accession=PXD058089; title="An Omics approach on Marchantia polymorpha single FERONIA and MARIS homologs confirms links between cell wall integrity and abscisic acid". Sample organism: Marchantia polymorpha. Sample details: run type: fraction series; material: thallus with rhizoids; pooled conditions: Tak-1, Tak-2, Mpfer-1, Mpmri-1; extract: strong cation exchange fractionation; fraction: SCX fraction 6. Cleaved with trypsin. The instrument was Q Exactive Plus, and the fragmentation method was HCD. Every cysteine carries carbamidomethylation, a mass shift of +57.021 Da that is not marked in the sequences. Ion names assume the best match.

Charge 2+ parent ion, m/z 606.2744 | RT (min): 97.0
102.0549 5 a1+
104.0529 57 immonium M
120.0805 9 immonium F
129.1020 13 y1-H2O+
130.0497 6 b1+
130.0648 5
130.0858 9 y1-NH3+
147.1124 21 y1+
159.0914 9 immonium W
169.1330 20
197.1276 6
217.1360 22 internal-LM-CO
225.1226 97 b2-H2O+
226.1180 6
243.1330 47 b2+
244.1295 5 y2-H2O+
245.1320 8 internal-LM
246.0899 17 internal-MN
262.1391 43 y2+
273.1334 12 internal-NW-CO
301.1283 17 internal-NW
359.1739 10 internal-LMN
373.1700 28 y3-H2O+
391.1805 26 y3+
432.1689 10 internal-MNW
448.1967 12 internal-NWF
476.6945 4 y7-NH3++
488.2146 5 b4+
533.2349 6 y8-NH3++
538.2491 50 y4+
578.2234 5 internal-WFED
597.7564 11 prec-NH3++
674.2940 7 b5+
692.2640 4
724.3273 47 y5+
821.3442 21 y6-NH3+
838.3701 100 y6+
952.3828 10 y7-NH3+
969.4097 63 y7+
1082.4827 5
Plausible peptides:
1) [+42.0106]-SLMNWFEDK, near certain
PTMs: acetylation on the N-terminus
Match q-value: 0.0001
Protein: Acetyl-coenzyme A carboxylase carboxyl transferase subunit beta, chloroplastic (accD, P12217)
Protein positions: 2-10
Observed mass: 1210.534 Da
Order not fixed by the main ion series: none